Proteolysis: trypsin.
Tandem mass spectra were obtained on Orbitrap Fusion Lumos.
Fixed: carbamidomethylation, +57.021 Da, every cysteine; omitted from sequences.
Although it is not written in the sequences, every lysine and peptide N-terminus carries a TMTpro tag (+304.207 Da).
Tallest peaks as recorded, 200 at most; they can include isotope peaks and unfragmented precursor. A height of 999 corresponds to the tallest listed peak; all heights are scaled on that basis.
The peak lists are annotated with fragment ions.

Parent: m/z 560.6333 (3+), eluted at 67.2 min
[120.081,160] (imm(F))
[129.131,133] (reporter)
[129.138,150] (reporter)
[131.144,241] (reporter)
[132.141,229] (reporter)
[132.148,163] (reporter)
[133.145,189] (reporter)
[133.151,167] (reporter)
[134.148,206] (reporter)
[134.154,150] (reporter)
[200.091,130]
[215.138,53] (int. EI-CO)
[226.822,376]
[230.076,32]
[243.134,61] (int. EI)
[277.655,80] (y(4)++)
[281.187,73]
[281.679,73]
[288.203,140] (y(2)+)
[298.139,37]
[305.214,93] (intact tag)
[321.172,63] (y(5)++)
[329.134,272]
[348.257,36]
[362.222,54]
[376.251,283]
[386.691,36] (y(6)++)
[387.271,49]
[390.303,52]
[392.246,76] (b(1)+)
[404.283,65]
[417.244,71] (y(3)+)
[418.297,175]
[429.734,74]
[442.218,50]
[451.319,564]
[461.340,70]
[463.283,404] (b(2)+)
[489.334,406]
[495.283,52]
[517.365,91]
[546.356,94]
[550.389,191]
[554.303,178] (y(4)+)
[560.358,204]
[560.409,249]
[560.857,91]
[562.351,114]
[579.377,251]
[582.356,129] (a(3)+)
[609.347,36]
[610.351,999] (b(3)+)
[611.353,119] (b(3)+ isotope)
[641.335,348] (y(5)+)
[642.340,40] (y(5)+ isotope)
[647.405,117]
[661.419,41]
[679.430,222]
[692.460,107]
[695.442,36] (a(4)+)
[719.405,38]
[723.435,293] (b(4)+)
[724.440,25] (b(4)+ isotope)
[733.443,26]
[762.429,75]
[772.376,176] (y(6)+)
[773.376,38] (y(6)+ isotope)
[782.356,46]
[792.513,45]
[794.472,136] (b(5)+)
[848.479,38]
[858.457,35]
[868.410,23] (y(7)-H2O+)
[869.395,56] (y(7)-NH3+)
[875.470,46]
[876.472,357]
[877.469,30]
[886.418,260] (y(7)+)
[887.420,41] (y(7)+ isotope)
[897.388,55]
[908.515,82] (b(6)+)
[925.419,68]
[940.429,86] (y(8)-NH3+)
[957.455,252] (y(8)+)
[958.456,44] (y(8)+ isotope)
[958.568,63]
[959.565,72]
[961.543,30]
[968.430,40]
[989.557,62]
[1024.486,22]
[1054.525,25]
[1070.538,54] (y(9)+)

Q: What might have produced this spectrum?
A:
- SAFLANMSHEIR 0.99

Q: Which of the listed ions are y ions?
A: y2, y3, y4, y5, y6, y7, y8 and y9.

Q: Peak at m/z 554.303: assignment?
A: m/z 554.303 represents y(4)+, namely the last 4 residues (HEIR), charge 1+.

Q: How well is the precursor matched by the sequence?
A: Calculation gives m/z 560.6335, hence an error of -0.3 ppm.